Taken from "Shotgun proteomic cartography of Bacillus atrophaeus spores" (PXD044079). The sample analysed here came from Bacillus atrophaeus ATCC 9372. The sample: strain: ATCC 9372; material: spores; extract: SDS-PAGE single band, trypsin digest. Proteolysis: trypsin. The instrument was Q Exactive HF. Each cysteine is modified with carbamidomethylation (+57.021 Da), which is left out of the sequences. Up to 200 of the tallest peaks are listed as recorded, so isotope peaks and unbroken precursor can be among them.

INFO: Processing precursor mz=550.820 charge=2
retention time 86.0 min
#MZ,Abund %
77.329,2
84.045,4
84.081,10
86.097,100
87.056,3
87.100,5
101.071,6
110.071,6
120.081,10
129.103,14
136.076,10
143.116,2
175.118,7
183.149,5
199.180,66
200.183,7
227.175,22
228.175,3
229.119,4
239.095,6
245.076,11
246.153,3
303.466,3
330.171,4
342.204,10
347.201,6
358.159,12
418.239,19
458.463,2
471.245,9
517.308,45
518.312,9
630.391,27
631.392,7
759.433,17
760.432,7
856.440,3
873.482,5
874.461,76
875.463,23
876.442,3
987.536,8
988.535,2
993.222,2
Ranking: {"LLN[+0.9840]EIVATAR": 0.99}
PTMs: deamidation on N3; Cleavages seen: 9 of 9; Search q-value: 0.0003; Source protein: Spore peptidoglycan hydrolase (BATR1942_18690, A0ABN3ZFU9); Stretches of unproven order: none
Peaks accounted for: Imm-E-H2O 84.045 | Imm-L/I 86.097 | Imm-L/I isotope 87.100 | y1 175.118 | a2 199.180 | a2 isotope 200.183 | b2 227.175 | internal LN[+0.9840] 229.119 | internal N[+0.9840]E 245.076 | y2 246.153 | y3-NH3 330.171 | b3 342.204 | y3 347.201 | internal LN[+0.9840]E 358.159 | y4 418.239 | b4 471.245 | y5 517.308 | y5 isotope 518.312 | y6 630.391 | y6 isotope 631.392 | y7 759.433 | y7 isotope 760.432 | y8-H2O 856.440 | y8 874.461 | y8 isotope 875.463 | y9 987.536 | y9 isotope 988.535